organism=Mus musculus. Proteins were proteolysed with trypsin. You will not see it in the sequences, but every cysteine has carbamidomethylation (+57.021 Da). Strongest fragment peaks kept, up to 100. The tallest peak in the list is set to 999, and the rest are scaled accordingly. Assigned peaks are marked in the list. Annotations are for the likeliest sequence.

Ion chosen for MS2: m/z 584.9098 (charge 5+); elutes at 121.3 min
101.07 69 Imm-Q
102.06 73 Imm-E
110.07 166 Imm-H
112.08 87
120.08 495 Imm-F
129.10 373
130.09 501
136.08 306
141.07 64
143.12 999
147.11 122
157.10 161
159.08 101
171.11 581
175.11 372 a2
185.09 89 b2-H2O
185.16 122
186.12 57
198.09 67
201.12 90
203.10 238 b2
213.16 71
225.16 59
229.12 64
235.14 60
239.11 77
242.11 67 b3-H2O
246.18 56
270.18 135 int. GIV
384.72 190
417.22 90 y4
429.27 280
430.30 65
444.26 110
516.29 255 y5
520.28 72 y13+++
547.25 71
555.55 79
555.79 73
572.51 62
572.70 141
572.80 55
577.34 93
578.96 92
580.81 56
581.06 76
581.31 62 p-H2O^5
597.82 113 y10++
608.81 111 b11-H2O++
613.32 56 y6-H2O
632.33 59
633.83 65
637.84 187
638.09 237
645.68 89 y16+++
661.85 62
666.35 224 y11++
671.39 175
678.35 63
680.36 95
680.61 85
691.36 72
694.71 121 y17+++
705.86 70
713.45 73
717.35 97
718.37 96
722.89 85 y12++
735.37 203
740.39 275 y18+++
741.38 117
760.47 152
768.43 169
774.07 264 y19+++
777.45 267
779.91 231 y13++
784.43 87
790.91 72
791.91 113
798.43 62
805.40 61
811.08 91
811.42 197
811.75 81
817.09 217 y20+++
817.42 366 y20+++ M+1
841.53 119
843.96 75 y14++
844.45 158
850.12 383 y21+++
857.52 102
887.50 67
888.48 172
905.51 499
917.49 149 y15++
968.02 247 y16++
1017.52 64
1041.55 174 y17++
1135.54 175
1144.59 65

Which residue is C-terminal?
R (arginine).

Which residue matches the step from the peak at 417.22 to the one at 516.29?
Observed 99.07, residue mass 99.07, matched to valine (V).

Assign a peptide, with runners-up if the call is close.
TTGIVETHFTFKNLHFRLFDVGGQR (0.99)

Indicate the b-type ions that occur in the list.
b2.